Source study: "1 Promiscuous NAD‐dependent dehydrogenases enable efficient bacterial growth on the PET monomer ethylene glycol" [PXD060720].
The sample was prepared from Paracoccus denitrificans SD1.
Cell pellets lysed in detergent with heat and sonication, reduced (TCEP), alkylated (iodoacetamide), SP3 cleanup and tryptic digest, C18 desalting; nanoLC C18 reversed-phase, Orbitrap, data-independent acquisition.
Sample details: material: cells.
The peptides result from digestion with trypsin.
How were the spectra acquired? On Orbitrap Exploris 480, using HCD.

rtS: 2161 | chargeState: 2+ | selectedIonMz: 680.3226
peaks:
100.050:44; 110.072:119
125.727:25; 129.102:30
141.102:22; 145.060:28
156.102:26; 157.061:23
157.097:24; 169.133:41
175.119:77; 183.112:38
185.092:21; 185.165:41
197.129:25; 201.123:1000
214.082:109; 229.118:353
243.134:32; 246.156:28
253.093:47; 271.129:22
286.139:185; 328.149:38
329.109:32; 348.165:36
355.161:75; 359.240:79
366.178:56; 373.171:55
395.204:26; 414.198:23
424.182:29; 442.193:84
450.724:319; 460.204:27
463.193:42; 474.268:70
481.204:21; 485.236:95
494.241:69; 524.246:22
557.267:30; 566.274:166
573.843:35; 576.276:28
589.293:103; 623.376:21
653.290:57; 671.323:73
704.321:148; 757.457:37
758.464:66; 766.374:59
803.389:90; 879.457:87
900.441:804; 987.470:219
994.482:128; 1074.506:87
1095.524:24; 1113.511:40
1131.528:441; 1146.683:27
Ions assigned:
mz,ion
175.119,y(1)
246.156,y(2)
359.240,y(3)
474.268,y(4)
589.293,y(5)
704.321,y(6)
803.389,y(7)
900.441,y(8)
450.724,y(8)²⁺
987.470,y(9)
494.241,y(9)²⁺
1074.506,y(10)
1131.528,y(11)
229.118,b(2)
286.139,b(3)
373.171,b(4)
460.204,b(5)
485.236,y(9)-H2O²⁺
1113.511,y(11)-H2O
355.161,b(4)-H2O
442.193,b(5)-H2O
201.123,a(2)
671.323,parent-H2O²⁺
145.060,int. GS
157.097,int. SP-CO
169.133,int. PV-CO
185.092,int. SP
197.129,int. PV
Proposed peptide: DIGSSPVDDDIAR (confidence 0.99)
Elemental formula: C55H90N16O24
Calculated mass: 1358.6314 Da
Share of listed intensity explained: 74%
Backbone bonds with an ion: 11 of 12
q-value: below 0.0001
Protein match: CoA-binding domain protein (Pden_3824, A1B8P6)
Observed mass: 1358.631 Da
Another precursor seems to contribute: EVHDLIEEGYR [z=2] - b(3) 366.178, y(3) 395.204, b(4) 481.204, y(4) 524.246, y(5) 653.290, y(6) 766.374, y(7) 879.457, y(8) 994.482